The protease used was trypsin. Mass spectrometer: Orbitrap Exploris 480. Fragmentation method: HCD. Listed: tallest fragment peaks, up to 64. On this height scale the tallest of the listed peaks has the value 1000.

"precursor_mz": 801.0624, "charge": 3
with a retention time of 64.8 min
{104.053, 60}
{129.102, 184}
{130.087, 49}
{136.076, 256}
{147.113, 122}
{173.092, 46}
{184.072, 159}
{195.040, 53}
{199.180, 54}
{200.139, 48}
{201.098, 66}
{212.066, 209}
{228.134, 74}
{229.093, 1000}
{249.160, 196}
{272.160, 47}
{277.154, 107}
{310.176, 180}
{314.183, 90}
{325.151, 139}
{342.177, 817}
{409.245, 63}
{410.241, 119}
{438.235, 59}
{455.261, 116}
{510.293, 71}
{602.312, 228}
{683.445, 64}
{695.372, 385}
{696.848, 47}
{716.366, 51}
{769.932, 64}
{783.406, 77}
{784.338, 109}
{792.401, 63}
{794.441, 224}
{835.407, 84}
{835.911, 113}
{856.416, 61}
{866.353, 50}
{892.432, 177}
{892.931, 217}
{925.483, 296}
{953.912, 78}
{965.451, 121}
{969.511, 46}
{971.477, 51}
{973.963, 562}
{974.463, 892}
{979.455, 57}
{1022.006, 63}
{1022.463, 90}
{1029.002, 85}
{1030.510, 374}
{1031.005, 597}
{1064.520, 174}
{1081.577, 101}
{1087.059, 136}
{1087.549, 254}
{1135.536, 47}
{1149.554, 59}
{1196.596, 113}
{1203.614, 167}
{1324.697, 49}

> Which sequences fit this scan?
NNLIYNSEEKDGVMVGQTVYK
Conf.: firm, 99%

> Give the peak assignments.
immonium M = 104.053; y1-H2O = 129.102; y1-NH3 = 130.087; immonium Y = 136.076; y1 = 147.113; internal-NL-CO = 200.139; a2 = 201.098; b2-NH3 = 212.066; internal-NL = 228.134; b2 = 229.093; internal-IY-CO = 249.160; internal-IY = 277.154; y2 = 310.176; a3 = 314.183; b3-NH3 = 325.151; b3 = 342.177; y3 = 409.245; b4-NH3 = 438.235; b4 = 455.261; y4 = 510.293; y6 = 695.372; y7 = 794.441; y15^2 = 835.407; y15^2 isotope = 835.911; y16^2 = 892.432; y16^2 isotope = 892.931; y8 = 925.483; y17-NH3^2 = 965.451; y17^2 = 973.963; y17^2 isotope = 974.463; y18^2 = 1030.510; y18^2 isotope = 1031.005; y10 = 1081.577; y11 = 1196.596; y12 = 1324.697

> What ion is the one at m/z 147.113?
The peak at m/z 147.113 is y1: the last residue (K), charge 1+.

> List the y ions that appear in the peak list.
y1, y2, y3, y4, y6, y7, y8, y10, y11, y12, y15, y16, y17 and y18.